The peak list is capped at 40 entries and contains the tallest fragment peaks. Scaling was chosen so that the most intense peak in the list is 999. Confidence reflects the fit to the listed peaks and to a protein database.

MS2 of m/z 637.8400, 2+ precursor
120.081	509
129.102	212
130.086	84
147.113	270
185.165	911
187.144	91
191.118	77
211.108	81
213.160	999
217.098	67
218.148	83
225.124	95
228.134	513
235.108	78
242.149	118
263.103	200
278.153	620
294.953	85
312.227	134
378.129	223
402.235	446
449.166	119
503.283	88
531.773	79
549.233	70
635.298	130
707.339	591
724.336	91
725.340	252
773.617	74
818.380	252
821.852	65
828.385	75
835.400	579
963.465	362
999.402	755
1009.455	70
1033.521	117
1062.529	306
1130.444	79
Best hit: IVVQQGM(+15.99)TPSAK
Estimated probability: 99%
Modified residues: oxidation on M7
Calculated mass: 1273.6700 Da
Intensity explained: 59%
Backbone bonds with an ion: 8 of 11
Protein match: DNA-directed RNA polymerases I, II, and III subunit RPABC1 (POLR2E, P19388)
Neutral mass: 1273.665 Da
Interpreted peaks:
y1-H2O 129.102
y1-NH3 130.086
y1 147.113
a2 185.165
b2 213.160
y2 218.148
internal-VQ 228.134
b3 312.227
y4 402.235
y5 503.283
y10(2+) 531.773
y7 707.339
y8-NH3 818.380
y8 835.400
y9 963.465
y10 1062.529

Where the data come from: Sample organism: Homo sapiens. The technique used to fragment the peptides was HCD.